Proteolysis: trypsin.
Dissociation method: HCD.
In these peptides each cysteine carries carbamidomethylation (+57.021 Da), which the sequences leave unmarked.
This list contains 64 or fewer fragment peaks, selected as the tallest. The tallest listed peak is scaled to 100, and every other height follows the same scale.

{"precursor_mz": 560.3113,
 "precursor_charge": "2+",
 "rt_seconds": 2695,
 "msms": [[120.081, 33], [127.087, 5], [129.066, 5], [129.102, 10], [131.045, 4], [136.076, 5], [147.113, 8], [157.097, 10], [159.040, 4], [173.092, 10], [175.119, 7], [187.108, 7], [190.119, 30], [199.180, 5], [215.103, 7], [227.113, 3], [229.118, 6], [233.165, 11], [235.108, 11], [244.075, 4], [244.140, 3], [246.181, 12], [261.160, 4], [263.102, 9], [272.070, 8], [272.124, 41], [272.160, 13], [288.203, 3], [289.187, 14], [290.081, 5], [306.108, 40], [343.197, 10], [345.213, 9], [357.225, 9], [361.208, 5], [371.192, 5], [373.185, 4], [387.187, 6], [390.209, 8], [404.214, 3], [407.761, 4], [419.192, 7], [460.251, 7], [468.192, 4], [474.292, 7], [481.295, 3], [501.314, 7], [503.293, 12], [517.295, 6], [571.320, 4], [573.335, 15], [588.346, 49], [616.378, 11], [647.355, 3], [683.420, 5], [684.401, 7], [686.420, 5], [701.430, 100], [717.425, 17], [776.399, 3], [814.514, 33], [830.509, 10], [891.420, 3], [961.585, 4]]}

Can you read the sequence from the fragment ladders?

The neutral mass of the precursor (m/z 560.3113, 2+) is 1118.608 Da.

y-ion ladder, read starting at the C-terminus, from H2O plus a proton (19.018):
y1 147.113: +128.095 = K
y3 345.213: +198.100 = a gap, perhaps P + T
y4 501.314: +156.101 = R
y5 588.346: +87.032 = S
y6 701.430: +113.084 = L/I
y7 814.514: +113.084 = L/I
y8 961.585: +147.071 = F
What remains between the final y ion and the whole peptide (MH+)? 158.03 = D with the terminal +43.01

b ladder (N-terminus first), start = proton (1.007):
b1 159.040: +158.033 = D with the terminal +43.01
b2 306.108: +147.068 = F
b3 419.192: +113.084 = L/I

Sequence with mass gaps: (carb)-DFLLSR<198.100>K. Each L may be isoleucine.

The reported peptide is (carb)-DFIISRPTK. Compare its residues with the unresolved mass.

PT weighs 198.100, for the gap of 198.100.
Its calculated mass is 1118.608 Da, and the precursor gives 1118.608.

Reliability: near certain, 99%
Matched peaks: {"y1": 147.11, "y3": 345.21, "y4": 501.31, "y5": 588.35, "y6": 701.43, "y7": 814.51, "y7²⁺": 407.76, "y8": 961.59, "y8²⁺": 481.30, "b1": 159.04, "b2": 306.11, "b3": 419.19, "y1-H2O": 129.10, "y5-NH3": 571.32, "y6-H2O": 683.42, "y6-NH3": 684.40, "a1": 131.05, "int(FI-CO)": 233.17, "int(SR)": 244.14, "int(FI)": 261.16, "int(ISR)": 357.23, "imm. F": 120.08}